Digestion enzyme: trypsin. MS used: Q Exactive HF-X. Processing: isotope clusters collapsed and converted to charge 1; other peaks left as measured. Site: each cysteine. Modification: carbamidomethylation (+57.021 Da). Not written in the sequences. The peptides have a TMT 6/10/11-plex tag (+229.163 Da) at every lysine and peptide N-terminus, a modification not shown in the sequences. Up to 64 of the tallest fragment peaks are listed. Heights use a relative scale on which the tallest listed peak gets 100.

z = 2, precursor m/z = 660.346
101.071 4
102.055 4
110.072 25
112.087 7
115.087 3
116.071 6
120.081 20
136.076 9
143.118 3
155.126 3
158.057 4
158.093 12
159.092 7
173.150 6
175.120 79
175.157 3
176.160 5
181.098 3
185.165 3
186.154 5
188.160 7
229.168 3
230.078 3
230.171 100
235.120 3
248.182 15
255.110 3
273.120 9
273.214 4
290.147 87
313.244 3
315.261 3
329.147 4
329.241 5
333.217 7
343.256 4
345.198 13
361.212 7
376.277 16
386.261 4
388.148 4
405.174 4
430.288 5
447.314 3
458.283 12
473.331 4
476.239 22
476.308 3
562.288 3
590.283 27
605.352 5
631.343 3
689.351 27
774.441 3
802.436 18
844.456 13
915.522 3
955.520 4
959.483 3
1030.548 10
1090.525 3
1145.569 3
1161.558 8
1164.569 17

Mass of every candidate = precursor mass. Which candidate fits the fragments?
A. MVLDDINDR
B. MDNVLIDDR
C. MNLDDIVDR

MDNVLIDDR, choice B.

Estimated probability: 0.99
Labelled peaks:
230.171  tag ion
290.147  y2
175.120  y1
590.283  b3
689.351  b4
476.239  b2
802.436  b5
844.456  y7
158.093  y1-NH3
1030.548  b7
273.120  y2-NH3
361.212  b1
333.217  a1
112.087  imm. R-NH3
388.148  y3-NH3
329.147  DNV internal
405.174  y3
959.483  y8
230.078  DN internal
1145.569  b8
562.288  a3
774.441  a5
915.522  b6
631.343  y5